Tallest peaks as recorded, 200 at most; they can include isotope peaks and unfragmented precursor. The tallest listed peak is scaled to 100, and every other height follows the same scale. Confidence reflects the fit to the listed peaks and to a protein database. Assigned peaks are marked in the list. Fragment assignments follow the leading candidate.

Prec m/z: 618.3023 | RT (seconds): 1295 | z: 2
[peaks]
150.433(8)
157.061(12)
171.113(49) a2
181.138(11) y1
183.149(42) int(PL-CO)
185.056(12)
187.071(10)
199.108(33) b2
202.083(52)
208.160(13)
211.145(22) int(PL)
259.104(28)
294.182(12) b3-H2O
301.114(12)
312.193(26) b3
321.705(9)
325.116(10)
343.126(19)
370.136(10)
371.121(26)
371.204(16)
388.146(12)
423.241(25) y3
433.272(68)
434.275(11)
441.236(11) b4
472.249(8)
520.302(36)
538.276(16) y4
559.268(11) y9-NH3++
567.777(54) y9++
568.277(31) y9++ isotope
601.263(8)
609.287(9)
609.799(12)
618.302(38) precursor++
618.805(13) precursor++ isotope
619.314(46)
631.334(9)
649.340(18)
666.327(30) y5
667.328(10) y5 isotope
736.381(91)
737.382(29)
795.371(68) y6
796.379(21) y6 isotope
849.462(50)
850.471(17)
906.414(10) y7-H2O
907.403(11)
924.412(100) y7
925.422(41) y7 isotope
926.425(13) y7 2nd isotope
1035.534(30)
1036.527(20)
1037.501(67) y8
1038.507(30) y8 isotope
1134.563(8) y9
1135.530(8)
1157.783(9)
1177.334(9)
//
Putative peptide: TPLEEQDQNR[Label:13C(6)]
Chance of being right: 99%
PTMs: a heavy SILAC label on R10 | Chemical formula: C43[13C]6H80N16O21 | Theoretical neutral mass: 1234.5885 Da | Error: +1.2 ppm | Observed mass: 1234.590 Da | Order not fixed by the main ion series: Q8-N9

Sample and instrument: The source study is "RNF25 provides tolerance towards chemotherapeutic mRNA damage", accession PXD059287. The biological material was derived from Homo sapiens. Conditions of this sample: strain: HAP1; material: cells; dose: 5 µM; time: 4 hours; extract: diGly (ubiquitin remnant) peptide enrichment. The protease used was trypsin. Acquisition: HCD on Q Exactive Plus.